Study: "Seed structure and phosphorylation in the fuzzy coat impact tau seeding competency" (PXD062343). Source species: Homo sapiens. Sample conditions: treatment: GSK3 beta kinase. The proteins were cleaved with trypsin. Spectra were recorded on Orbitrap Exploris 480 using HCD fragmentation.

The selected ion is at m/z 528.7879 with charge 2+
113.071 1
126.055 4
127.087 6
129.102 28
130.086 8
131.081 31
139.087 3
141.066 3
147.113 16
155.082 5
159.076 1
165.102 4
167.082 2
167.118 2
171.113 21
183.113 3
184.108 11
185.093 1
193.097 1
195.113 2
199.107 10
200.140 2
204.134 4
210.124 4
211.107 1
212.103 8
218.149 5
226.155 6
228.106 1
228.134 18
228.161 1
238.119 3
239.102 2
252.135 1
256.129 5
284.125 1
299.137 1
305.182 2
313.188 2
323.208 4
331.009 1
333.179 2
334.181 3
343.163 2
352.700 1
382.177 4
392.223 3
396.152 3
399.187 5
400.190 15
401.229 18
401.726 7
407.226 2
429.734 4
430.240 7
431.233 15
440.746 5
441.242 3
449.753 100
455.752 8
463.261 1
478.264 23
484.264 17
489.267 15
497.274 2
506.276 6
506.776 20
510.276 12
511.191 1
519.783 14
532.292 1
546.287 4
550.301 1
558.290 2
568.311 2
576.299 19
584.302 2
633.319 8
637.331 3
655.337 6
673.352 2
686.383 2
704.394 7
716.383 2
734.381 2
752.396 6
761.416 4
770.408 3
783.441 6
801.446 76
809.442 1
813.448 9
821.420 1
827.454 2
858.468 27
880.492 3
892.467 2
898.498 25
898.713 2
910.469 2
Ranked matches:
1. [+57.0215]-TPPKSPSSAK (prob. 85%)
2. something else (prob. 15%)
Elemental formula: C45H77N13O16 | Theoretical neutral mass: 1055.5611 Da | Mass error: +0.1 ppm | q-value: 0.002 | Source protein: Microtubule-associated protein tau (MAPT, P10636) | Taxon: Homo sapiens | Measured neutral mass: 1055.561 Da
Fragment matches:
y1 147.11
y2 218.15
y3 305.18
y5 489.27
y6 576.30
y7 704.39
y7^2 352.70
y8 801.45
y8^2 401.23
y9 898.50
y9^2 449.75
b1 159.08
b2 256.13
b5 568.31
b7 752.40
b9 910.47
y1-H2O 129.10
y1-NH3 130.09
y2-H2O 200.14
y6-H2O 558.29
y7-H2O 686.38
y8-H2O 783.44
y8-H2O^2 392.22
y9-H2O 880.49
y9-H2O^2 440.75
y9-NH3^2 441.24
b2-H2O 238.12
b4-H2O 463.26
b5-H2O 550.30
b7-H2O 734.38
b8-H2O 821.42
a1 131.08
a2 228.13
parent-H2O^2 519.78
internal-SP-H2O 167.08
internal-PP-CO 167.12
internal-SP 185.09
internal-PP 195.11
internal-PK 226.16
internal-PKS 313.19
internal-PPK 323.21
internal-PSSA 343.16
internal-PKSPS 497.27
internal-PKSPSS 584.30